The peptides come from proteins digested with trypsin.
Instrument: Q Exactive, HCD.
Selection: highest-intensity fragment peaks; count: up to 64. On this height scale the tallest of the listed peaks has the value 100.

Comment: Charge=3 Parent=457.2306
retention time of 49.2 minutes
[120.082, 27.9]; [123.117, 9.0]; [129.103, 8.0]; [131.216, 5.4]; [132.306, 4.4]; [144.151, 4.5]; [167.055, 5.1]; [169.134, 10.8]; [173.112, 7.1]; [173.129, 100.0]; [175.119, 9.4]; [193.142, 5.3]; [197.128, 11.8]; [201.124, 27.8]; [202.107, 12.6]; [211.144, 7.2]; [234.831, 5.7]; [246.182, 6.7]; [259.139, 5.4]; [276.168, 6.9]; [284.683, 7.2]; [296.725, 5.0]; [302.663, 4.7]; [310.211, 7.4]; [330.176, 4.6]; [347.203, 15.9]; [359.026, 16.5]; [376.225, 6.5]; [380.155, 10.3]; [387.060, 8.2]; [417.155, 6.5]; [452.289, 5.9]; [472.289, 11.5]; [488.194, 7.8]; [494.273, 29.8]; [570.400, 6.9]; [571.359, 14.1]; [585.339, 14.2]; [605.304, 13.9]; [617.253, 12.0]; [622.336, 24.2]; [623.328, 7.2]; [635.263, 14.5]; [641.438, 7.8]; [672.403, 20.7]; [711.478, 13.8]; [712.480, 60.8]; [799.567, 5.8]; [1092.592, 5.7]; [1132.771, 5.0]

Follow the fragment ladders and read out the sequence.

Neutral mass 1368.670 Da (precursor m/z 457.2306, 3+).

In the y series, reading runs from the C-terminus and begins at water plus a proton (19.018):
y1 175.119: +156.101 = R
y2 276.168: +101.049 = T
y3 347.203: +71.035 = A
y4 494.273: +147.070 = F
y5 622.336: +128.063 = Q
The whole peptide (MH+) lies 747.34 above the last y ion, matching a gap that this step does not resolve

b series from the N-terminal end, starting value H+ (1.007):
b(n) 417.155: +416.148 = a gap that this step does not resolve
b(n) 488.194: +71.039 = A
b(n) 635.263: +147.069 = F

The complement of y 622.336 lies 113.09 from b 635.263: L/I

So far the sequence reads <gap 416.148>AFLQFATR, with masses in place of the unread parts. Leu and Ile weigh the same, so both are written L.

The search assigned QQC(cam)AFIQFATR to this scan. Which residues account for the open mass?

QQC(cam) weighs 416.148, for the gap of 416.148.
Peptide mass: 1368.661 Da (calculated).

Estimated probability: 0.99
Assigned peaks:
120.082,Imm-F
175.119,y1
259.139,y2-NH3
276.168,y2
302.663,y5-H2O++
330.176,y3-NH3
347.203,y3
417.155,b3
488.194,b4
494.273,y4
605.304,y5-NH3
617.253,b5-H2O
622.336,y5
635.263,b5